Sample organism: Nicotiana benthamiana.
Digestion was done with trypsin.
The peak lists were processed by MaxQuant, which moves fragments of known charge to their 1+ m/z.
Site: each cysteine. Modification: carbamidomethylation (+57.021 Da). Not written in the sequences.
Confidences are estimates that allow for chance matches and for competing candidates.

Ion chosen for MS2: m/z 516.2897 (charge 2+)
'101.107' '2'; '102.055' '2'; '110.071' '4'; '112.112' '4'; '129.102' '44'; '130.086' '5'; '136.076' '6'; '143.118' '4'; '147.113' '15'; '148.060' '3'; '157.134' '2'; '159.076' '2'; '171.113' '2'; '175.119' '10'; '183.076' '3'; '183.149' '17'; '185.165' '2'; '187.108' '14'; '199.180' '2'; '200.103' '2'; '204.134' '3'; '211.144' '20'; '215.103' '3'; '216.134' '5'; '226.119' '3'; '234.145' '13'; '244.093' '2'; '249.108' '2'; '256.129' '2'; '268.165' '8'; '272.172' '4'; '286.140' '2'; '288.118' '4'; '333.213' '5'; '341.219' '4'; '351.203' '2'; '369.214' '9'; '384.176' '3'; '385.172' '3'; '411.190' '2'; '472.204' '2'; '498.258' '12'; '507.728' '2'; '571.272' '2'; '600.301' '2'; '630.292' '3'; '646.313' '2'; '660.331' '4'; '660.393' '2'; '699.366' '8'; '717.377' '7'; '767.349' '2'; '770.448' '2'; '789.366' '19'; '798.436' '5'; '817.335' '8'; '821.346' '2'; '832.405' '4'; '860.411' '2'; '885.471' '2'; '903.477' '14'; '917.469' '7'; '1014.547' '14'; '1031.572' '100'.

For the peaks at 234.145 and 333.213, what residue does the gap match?
The step is 99.068; valine (V) has residue mass 99.068 and matches it.

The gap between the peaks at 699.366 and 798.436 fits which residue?
Observed difference: 99.070. Matching residue: valine (V). Residue mass: 99.068.

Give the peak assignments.
y_1 at 147.113, y_2 at 234.145, y_3 at 333.213, y_6 at 660.393, y_8 at 903.477, b_5 at 600.301, b_6 at 699.366, b_7 at 798.436, b_8 at 885.471, y_1-H2O at 129.102, y_1-NH3 at 130.086, y_2-H2O at 216.134, b_2-NH3 at 226.119, a_1 at 101.107, precursor at 1031.572, immonium E at 102.055

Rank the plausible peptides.
KNEDLVVSK
Chance of being right: 99%

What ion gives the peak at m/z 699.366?
The peak at m/z 699.366 is assigned to b_6, which represents the first 6 residues (KNEDLV), charge 1+.

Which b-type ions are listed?
b5, b6, b7 and b8.

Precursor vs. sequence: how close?
The mass error is -1.0 ppm, as the calculated m/z is 516.2902.